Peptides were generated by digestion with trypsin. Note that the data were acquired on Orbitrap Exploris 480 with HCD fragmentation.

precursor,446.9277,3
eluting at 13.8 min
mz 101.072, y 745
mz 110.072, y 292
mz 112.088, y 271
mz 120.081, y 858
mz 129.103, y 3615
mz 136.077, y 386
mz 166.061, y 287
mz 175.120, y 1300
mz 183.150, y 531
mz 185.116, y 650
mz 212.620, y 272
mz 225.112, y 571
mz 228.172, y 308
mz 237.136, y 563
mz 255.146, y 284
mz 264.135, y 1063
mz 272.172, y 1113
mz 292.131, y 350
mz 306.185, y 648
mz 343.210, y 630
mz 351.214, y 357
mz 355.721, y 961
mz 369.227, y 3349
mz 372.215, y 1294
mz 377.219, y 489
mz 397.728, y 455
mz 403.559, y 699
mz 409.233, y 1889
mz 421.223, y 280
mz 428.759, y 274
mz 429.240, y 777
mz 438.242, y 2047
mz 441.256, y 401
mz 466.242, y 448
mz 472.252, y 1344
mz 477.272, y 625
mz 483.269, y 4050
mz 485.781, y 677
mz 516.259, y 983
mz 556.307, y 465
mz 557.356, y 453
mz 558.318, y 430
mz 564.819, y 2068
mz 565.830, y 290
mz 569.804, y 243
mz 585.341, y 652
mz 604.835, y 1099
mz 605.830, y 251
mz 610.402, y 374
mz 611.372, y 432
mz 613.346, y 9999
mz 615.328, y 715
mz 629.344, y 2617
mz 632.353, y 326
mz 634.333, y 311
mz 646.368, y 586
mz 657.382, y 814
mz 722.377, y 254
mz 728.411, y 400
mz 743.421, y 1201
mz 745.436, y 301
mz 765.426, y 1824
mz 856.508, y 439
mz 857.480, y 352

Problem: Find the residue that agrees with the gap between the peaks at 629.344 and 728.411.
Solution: The difference is 99.067, which corresponds to valine (V), residue mass 99.068.

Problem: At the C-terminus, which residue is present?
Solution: Arginine (R)

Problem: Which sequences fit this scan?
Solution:
1. LPFRDVKNPPR: 99%

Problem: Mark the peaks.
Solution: imm R-NH3 112.088 | imm F 120.081 | y(1) 175.120 | a(2) 183.150 | y(3)^2 185.116 | int VK 228.172 | y(2)-NH3 255.146 | y(2) 272.172 | y(5)^2 306.185 | y(3)-H2O 351.214 | y(6)^2 355.721 | y(3) 369.227 | y(10)^3 409.233 | b(7)^2 428.759 | p-NH3^3 441.256 | y(4)-NH3 466.242 | y(4) 483.269 | b(8)^2 485.781 | int PFRD 516.259 | y(9)-NH3^2 556.307 | y(9)^2 564.819 | y(10)-NH3^2 604.835 | y(5) 611.372 | y(10)^2 613.346 | int PFRDV 615.328 | b(5) 629.344 | b(6) 728.411 | int PFRDVK 743.421 | b(7) 856.508